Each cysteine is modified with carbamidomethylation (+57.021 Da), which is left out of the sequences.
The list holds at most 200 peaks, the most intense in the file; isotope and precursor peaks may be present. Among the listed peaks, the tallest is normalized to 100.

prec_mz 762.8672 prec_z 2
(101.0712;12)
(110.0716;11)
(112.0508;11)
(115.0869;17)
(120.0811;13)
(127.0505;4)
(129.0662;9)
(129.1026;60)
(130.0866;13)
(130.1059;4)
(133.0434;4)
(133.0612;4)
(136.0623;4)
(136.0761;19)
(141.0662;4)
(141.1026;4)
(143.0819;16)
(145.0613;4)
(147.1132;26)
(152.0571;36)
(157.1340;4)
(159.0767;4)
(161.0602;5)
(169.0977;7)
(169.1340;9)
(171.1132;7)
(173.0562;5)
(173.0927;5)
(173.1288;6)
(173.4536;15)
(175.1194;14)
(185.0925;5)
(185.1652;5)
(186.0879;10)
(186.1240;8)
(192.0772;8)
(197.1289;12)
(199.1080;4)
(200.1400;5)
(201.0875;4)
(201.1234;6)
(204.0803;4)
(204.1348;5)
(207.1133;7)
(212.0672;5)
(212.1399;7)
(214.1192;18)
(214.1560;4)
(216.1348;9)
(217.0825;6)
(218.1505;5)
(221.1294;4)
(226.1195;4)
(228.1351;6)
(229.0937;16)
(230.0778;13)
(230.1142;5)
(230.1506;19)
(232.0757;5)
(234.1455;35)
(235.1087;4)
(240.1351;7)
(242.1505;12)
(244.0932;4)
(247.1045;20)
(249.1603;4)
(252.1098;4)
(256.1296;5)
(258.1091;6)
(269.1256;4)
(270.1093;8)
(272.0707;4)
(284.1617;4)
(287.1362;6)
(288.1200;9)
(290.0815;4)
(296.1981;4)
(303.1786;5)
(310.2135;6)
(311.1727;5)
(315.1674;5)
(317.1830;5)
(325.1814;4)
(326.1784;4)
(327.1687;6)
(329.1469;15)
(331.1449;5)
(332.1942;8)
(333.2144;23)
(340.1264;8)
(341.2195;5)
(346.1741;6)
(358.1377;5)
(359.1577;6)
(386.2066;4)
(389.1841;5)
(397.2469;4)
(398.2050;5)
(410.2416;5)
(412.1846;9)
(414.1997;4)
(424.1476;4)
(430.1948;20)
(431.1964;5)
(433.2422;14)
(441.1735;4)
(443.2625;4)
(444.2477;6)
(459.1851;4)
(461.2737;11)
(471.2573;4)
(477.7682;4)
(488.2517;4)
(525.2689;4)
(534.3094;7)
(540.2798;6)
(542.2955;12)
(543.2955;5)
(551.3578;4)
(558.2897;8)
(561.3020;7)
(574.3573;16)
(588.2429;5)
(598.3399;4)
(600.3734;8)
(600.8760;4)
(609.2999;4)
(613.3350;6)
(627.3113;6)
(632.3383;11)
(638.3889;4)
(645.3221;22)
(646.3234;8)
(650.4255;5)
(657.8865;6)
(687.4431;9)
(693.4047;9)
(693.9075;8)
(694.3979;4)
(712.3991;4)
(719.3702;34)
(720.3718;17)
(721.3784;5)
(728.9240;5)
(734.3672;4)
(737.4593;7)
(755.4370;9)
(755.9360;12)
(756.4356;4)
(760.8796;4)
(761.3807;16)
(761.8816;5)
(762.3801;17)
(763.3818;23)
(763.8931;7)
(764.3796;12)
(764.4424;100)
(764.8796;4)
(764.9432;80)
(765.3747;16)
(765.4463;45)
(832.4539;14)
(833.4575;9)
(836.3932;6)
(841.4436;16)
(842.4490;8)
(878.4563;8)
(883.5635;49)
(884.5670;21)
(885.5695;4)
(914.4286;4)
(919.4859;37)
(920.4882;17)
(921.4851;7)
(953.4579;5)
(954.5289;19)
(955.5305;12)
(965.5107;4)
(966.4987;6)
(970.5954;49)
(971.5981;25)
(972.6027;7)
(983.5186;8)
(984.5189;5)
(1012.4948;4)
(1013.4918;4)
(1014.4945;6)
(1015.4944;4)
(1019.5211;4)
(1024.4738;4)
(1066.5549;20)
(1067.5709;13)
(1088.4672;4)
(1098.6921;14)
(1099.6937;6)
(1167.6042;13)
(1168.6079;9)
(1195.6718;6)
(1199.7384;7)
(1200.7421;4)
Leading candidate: GDGQTFSISAQTNAK
P(correct): 0.99
Theoretical neutral mass: 1523.7216 Da
Precursor error: -1.1 ppm
Intensity explained: 22%
Cleavages seen: 13 of 14
Residues the ladder does not order: G1-D2
Marked peaks: 147.1132: y1 +K | 218.1505: y2 +A | 332.1942: y3 +N | 433.2422: y4 +T | 561.3020: y5 +Q | 632.3383: y6 +A | 719.3702: y7 +S | 832.4539: y8 +I | 919.4859: y9 +S | 1066.5549: y10 +F | 1167.6042: y11 +T | 173.0562: b2 +GD | 230.0778: b3 +G | 358.1377: b4 +Q | 459.1851: b5 +T | 129.1026: y1-H2O | 130.0866: y1-NH3 | 200.1400: y2-H2O | 201.1234: y2-NH3 | 315.1674: y3-NH3 | 525.2689: y10-NH3++ | 212.0672: b3-H2O | 340.1264: b4-H2O | 441.1735: b5-H2O | 588.2429: b6-H2O | 145.0613: a2 | 269.1256: internal GQT-H2O | 287.1362: internal GQT | 101.0712: imm(Q) | 120.0811: imm(F) | 130.1059: y1-H2O isotope | 720.3718: y7 isotope | 721.3784: y7 2nd isotope | 833.4575: y8 isotope | 920.4882: y9 isotope | 921.4851: y9 2nd isotope | 1168.6079: y11 isotope
Another precursor seems to contribute: QKEIAAAAEAPVVNN, 2+, precursor 762.90. Ions: 133.0612: y1 | 247.1045: y2 | 346.1741: y3 | 386.2066: b3 | 542.2955: y5 | 613.3350: y6 | 712.3991: b7 | 983.5186: b10

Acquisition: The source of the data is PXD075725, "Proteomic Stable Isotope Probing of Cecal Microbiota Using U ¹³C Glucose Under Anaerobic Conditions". Digestion protease: trypsin. MS instrument: Orbitrap Fusion Lumos | fragmentation: HCD.